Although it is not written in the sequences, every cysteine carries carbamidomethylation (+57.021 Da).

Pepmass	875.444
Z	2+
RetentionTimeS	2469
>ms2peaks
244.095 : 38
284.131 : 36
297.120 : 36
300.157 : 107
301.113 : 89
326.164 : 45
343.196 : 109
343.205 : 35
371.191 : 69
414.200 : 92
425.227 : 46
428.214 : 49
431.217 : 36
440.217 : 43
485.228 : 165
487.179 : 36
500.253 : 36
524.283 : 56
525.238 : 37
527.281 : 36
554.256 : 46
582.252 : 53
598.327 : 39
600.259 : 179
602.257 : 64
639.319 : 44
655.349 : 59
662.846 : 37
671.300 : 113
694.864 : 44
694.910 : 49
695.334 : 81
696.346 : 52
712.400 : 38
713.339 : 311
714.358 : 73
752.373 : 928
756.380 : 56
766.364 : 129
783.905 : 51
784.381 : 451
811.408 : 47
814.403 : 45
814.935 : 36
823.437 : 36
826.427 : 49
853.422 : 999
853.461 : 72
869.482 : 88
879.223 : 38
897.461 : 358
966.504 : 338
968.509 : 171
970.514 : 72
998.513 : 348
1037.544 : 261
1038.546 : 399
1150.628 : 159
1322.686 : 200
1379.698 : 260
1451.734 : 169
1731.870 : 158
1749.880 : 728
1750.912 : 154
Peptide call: GELAGGDLAITPMVSYR - very strong
PTMs: none
Calculated monoisotopic mass: 1748.8767 Da
Matched intensity: 70%
Bonds covered: 10 of 16
Order not shown by the fragments: G1-L3, P12-M13, V14-R17
Interpreted peaks:
b3 300.157
int(AGGD) 301.113
a4 343.196
b4 371.191
b5 428.214
b6 485.228
y4 524.283
b7-H2O 582.252
b7 600.259
b8-H2O 695.334
b8 713.339
y6 752.373
b9-H2O 766.364
b9 784.381
y7 853.422
b10 897.461
y8 966.504
a11 970.514
b11 998.513
y9 1037.544
y10 1150.628
y12 1322.686
y13 1379.698
precursor 1749.880

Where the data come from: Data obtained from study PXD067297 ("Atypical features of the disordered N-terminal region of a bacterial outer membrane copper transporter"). Biological source: Caulobacter vibrioides NA1000. Sample conditions: strain: NA1000; medium: PYE. The protein sample was treated with trypsin for digestion. Instrument used: timsTOF Pro.